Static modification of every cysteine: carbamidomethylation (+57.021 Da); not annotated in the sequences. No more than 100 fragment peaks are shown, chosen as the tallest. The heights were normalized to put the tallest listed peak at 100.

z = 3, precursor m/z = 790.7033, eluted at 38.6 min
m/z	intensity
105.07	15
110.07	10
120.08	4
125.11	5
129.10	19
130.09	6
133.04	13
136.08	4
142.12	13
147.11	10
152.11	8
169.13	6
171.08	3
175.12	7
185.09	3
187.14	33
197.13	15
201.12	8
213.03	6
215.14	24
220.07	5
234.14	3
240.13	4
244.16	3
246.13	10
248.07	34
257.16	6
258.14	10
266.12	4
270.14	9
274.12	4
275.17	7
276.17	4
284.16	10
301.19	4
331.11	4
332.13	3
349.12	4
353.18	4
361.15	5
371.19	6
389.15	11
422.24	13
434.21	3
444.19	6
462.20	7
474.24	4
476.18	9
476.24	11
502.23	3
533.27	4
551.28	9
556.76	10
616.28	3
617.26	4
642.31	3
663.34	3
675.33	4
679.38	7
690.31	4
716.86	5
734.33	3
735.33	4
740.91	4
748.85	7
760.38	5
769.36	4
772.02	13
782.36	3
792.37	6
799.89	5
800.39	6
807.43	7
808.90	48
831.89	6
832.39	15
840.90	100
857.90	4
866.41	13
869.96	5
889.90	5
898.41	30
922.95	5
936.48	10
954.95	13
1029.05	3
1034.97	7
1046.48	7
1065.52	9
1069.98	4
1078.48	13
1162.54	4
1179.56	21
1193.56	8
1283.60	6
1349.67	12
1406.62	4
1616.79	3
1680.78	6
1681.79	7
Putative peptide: LTSCIDPSM[+15.9949]GLNEEQKEFQK - 0.99
Molecular formula: C99H160N26O37S2; Monoisotopic mass: 2369.0879 Da; Mass error: +0.1 ppm; Explained intensity: 75%; Taxon: Homo sapiens; Precursor neutral mass: 2369.088 Da
Fragment annotation:
147.11,y1
275.17,y2
422.24,y3
551.28,y4
679.38,y5
807.43,y6
936.48,y7
1065.52,y8
1179.56,y9
1349.67,y11
675.33,y11++
748.85,y12++
792.37,y13++
1680.78,y14
840.90,y14++
898.41,y15++
954.95,y16++
1034.97,y17++
1078.48,y18++
215.14,b2
462.20,b4
690.31,b6
129.10,y1-H2O
130.09,y1-NH3
257.16,y2-H2O
258.14,y2-NH3
533.27,y4-H2O
1162.54,y9-NH3
716.86,y12-CH4SO++
760.38,y13-CH4SO++
1616.79,y14-CH4SO
808.90,y14-CH4SO++
831.89,y14-H2O++
832.39,y14-NH3++
866.41,y15-CH4SO++
889.90,y15-NH3++
922.95,y16-CH4SO++
1046.48,y18-CH4SO++
1069.98,y18-NH3++
197.13,b2-H2O
284.16,b3-H2O
444.19,b4-H2O
187.14,a2
434.21,a4
769.36,parent-CH4SO+++
185.09,int(PS)
220.07,int(SC-CO)
246.13,int(CI-CO)
248.07,int(SC)
274.12,int(CI)
331.11,int(TSC-H2O)
332.13,int(PSM[+15.9949])
349.12,int(TSC)
361.15,int(SCI)
389.15,int(CID)
476.18,int(SCID)
502.23,int(PSM[+15.9949]GL)
616.28,int(PSM[+15.9949]GLN)
120.08,immonium F
133.04,immonium C(cam)
1681.79,y14 13C

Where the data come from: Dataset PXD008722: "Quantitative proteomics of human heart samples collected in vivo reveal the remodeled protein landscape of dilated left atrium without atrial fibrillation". The sample comes from Homo sapiens. Protease for the digest: trypsin. Fragmentation was carried out by HCD, with Q Exactive as the instrument.